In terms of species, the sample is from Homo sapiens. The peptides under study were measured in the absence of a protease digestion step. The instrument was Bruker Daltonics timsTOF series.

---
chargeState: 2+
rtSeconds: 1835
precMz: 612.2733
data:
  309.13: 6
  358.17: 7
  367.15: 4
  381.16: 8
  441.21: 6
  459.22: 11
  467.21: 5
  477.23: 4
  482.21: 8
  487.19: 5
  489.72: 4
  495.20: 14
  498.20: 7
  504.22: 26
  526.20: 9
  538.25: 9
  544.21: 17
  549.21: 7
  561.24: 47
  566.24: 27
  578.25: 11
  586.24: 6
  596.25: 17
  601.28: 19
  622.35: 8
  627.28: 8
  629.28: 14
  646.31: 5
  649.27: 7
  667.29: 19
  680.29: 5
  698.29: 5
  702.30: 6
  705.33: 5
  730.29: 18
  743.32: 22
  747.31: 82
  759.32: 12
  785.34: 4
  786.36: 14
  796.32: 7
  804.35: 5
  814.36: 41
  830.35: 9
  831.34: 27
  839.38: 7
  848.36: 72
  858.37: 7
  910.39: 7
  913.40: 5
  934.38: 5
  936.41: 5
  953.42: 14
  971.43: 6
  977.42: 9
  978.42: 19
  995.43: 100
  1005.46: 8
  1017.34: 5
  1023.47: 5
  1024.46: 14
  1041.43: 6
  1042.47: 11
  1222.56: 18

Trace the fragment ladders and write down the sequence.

The precursor m/z of 612.2733 at charge 2+ translates to a neutral mass of 1222.532 Da.

The y-ion series, read from the C-terminus, with a start of 19.018 (water plus a proton):
y 367.15: +348.13 = an open gap
y 504.22: +137.07 = H
y 561.24: +57.02 = G
y 747.31: +186.07 = W
y 848.36: +101.05 = T
y 995.43: +147.07 = F
Gap between the last y ion and the whole peptide (MH+): 228.11 = possibly D + L/I, or E + V, or M + P (order not shown)

The b ions, taken from the N-terminus, build up from a proton (1.007):
b 477.23: +476.22 = an open gap
b 971.43: +494.20 = an open gap
b 1042.47: +71.04 = A
Between the last b ion and the whole peptide (MH+ - H2O): 163.06 = Y

b 971.43 plus y 367.15 differs from the neutral mass plus two protons by 114.03 = N

Reading, N- to C-terminus: <gap 228.11>FTWGHNAY (unresolved stretches are given as masses).

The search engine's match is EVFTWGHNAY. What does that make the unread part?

- EV: calculated 228.111, observed 228.11
The peptide's calculated mass is 1222.541 Da.

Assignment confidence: 0.99
Fragment ions: 367.15 (y3+), 504.22 (y4+), 561.24 (y5+), 747.31 (y6+), 848.36 (y7+), 995.43 (y8+), 477.23 (b4+), 971.43 (b8+), 1042.47 (b9+), 487.19 (y4-NH3+), 544.21 (y5-NH3+), 730.29 (y6-NH3+), 830.35 (y7-H2O+), 831.34 (y7-NH3+), 977.42 (y8-H2O+), 978.42 (y8-NH3+), 358.17 (b3-H2O+), 459.22 (b4-H2O+), 839.38 (b7-H2O+), 953.42 (b8-H2O+), 1024.46 (b9-H2O+), 309.13 (int(GHN)), 381.16 (int(WGH)), 482.21 (int(TWGH)), 495.20 (int(WGHN))